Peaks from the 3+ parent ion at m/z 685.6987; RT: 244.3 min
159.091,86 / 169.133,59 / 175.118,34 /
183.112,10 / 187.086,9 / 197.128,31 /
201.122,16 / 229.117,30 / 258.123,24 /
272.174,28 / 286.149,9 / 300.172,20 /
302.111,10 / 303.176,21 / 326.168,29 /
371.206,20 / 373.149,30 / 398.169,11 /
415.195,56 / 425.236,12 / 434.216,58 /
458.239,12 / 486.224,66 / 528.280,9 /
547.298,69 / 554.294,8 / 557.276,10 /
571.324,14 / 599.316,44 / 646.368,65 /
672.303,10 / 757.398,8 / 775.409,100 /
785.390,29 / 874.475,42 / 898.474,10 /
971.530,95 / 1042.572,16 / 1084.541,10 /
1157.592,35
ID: LDWAIWLDAPVEVLMQR (0.99)
PTMs: none
Molecular formula: C96H147N23O25S
Precursor mass error: +4.1 ppm
Intensity explained: 89%
Backbone bonds with an ion: 14 of 16
Peak annotations:
159.091,86 imm. W / 169.133,59 int PV-CO / 175.118,34 y(1) /
183.112,10 n/a / 187.086,9 n/a / 197.128,31 int PV /
201.122,16 a(2) / 229.117,30 b(2) / 258.123,24 int WA /
272.174,28 int IW-CO / 286.149,9 y(2)-NH3 / 300.172,20 int IW /
302.111,10 int DW / 303.176,21 y(2) / 326.168,29 int PVE /
371.206,20 int WAI / 373.149,30 int DWA / 398.169,11 n/a /
415.195,56 b(3) / 425.236,12 int PVEV / 434.216,58 y(3) /
458.239,12 n/a / 486.224,66 n/a / 528.280,9 int IWLD /
547.298,69 y(4) / 554.294,8 n/a / 557.276,10 n/a /
571.324,14 a(5) / 599.316,44 b(5) / 646.368,65 y(5) /
672.303,10 n/a / 757.398,8 y(6)-H2O / 775.409,100 y(6) /
785.390,29 b(6) / 874.475,42 y(7) / 898.474,10 b(7) /
971.530,95 y(8) / 1042.572,16 y(9) / 1084.541,10 b(9) /
1157.592,35 y(10)

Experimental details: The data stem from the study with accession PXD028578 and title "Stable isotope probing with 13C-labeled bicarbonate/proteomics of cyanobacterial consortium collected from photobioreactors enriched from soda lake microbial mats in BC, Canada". Material from Phormidium sp. OSCR was analysed. Conditions of this sample: material: cell pellet; treatment: 13C-bicarbonate (2% 13C); setting: stirred photobioreactor, 16:8 h light:dark. Proteolysis was carried out with trypsin. Instrument: Q Exactive, HCD.